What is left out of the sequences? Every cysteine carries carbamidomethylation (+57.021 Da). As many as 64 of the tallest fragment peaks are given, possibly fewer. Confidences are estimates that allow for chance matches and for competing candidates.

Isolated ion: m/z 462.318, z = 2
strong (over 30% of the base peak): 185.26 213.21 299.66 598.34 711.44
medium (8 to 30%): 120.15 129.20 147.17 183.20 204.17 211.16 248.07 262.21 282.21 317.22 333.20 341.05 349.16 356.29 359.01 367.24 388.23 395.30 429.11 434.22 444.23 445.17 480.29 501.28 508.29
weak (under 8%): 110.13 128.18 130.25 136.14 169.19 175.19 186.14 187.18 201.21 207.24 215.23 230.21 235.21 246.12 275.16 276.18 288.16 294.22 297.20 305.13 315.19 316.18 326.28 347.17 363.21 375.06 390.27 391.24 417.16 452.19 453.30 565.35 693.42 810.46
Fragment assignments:
| m/z | ion |
|---|---|
| 147.17 | y1+ |
| 204.17 | y2+ |
| 317.22 | y3+ |
| 388.23 | y4+ |
| 501.28 | y5+ |
| 598.34 | y6+ |
| 299.66 | y6++ |
| 711.44 | y7+ |
| 356.29 | y7++ |
| 810.46 | y8+ |
| 213.21 | b2+ |
| 326.28 | b3+ |
| 693.42 | y7-H2O+ |
| 185.26 | a2+ |
| 395.30 | a4+ |
| 453.30 | parent-H2O++ |
Sequence: LVLPLAIGK - 99%
Mods: none; Formula: C45H82N10O10; Calculated monoisotopic mass: 922.6215 Da; Share of listed intensity explained: 56%; Cleavages seen: 8 of 8; Neutral mass: 922.621 Da

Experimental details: enzyme=trypsin. The experiment used Orbitrap Fusion Lumos as its mass spectrometer. Fragment masses are of low resolution, good to about 0.5 m/z.